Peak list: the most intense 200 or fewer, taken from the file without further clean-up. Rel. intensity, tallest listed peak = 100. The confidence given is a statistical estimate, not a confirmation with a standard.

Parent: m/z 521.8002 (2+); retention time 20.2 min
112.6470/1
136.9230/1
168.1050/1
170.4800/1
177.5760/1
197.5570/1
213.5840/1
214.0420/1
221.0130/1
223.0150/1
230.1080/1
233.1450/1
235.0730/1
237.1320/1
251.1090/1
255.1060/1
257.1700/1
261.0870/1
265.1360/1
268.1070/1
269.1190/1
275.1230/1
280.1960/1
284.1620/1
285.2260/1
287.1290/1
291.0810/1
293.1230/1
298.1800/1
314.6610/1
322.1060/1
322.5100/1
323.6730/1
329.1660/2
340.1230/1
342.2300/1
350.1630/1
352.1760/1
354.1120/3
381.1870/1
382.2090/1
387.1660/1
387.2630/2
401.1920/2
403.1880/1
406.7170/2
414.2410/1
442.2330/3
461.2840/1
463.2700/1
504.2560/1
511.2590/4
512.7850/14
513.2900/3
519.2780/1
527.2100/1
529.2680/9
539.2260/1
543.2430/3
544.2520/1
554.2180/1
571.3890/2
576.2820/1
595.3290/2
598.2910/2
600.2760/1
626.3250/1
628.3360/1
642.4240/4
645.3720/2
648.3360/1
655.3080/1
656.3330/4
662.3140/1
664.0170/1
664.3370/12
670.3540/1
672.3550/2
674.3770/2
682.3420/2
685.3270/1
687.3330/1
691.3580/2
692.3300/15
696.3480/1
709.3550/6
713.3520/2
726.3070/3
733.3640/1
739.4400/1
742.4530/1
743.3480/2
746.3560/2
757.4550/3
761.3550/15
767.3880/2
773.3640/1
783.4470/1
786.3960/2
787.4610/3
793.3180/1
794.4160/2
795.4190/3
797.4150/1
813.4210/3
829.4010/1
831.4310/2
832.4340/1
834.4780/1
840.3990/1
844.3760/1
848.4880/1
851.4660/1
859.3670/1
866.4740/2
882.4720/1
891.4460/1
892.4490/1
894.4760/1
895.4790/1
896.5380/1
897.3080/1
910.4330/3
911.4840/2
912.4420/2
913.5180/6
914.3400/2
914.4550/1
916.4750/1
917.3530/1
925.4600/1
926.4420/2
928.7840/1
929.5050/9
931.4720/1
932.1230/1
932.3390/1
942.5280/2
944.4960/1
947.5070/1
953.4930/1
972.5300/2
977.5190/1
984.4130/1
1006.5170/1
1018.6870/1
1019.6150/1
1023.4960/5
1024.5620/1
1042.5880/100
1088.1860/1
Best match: ERDAAIRVL 90%
PTMs: none
Calculated monoisotopic mass: 1041.5931 Da
Matched intensity: 45%
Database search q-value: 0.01
Species: Homo sapiens
Precursor neutral mass: 1041.586 Da
Order taken from the database: none
Matched peaks:
269.1190,b(2)-NH3
387.2630,y(3)
401.1920,b(3)
406.7170,b(7) 2+
512.7850,prec-H2O 2+
513.2900,prec-H2O 2+ isotope
543.2430,b(5)
544.2520,b(5) isotope
571.3890,y(5)
628.3360,a(6)
642.4240,y(6)
656.3330,b(6)
739.4400,y(7)-H2O
757.4550,y(7)
794.4160,b(7)-H2O
795.4190,b(7)-NH3
894.4760,b(8)-NH3
895.4790,b(8)-NH3 isotope
896.5380,y(8)-NH3
911.4840,b(8)
913.5180,y(8)
1042.5880,prec

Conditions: This one is from Homo sapiens. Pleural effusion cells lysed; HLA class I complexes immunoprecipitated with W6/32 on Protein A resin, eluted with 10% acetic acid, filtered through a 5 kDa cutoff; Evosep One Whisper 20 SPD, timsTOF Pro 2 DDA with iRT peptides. Conditions of this sample: material: pleural effusion cells; clinical group: epithelioid malignant pleural mesothelioma; extract: HLA class I peptides (W6/32 immunoprecipitation). The peptides were measured without protease digestion. The experiment used Bruker Daltonics timsTOF series as its mass spectrometer.